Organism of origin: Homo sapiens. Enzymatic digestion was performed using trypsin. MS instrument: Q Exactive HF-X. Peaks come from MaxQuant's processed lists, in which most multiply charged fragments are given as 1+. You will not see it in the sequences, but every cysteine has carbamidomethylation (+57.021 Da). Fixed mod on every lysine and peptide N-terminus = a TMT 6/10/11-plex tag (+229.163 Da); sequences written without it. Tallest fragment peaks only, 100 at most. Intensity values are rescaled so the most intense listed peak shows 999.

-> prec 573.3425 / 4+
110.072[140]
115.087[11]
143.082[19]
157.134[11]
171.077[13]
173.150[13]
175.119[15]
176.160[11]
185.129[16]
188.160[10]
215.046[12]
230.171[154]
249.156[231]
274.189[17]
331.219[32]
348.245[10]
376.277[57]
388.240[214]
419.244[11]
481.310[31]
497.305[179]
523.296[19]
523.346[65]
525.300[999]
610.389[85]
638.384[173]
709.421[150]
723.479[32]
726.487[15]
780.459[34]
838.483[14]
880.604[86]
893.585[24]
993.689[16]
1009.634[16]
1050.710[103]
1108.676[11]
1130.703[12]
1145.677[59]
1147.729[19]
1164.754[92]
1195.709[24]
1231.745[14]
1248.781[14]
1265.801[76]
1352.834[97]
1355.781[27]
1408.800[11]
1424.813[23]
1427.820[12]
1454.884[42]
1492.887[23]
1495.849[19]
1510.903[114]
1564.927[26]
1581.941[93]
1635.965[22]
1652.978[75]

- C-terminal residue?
  Lysine, symbol K.

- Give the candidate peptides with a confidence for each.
  * TGHIAAGTSTNGIKFK: 99%

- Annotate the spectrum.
  110.072 (imm. H), 115.087 (internal-AA-CO), 143.082 (internal-AA), 157.134 (internal-IA-CO), 185.129 (internal-IA), 230.171 (tag ion), 331.219 (b1), 376.277 (y1), 388.240 (b2), 419.244 (b7^2+), 497.305 (a3), 523.346 (y2), 525.300 (b3), 610.389 (a4), 638.384 (b4), 709.421 (b5), 780.459 (b6), 880.604 (y3), 993.689 (y4), 1050.710 (y5), 1145.677 (precursor^2+), 1147.729 (y6-NH3), 1164.754 (y6), 1248.781 (y7-NH3), 1265.801 (y7), 1352.834 (y8), 1492.887 (y10-H2O), 1510.903 (y10), 1564.927 (y11-NH3), 1581.941 (y11), 1635.965 (y12-NH3), 1652.978 (y12)

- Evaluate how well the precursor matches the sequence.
  Referenced to the computed m/z of 573.3426, the error is -0.2 ppm.

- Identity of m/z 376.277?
  You are looking at y1 at m/z 376.277, which corresponds to the last residue (K), charge 1+.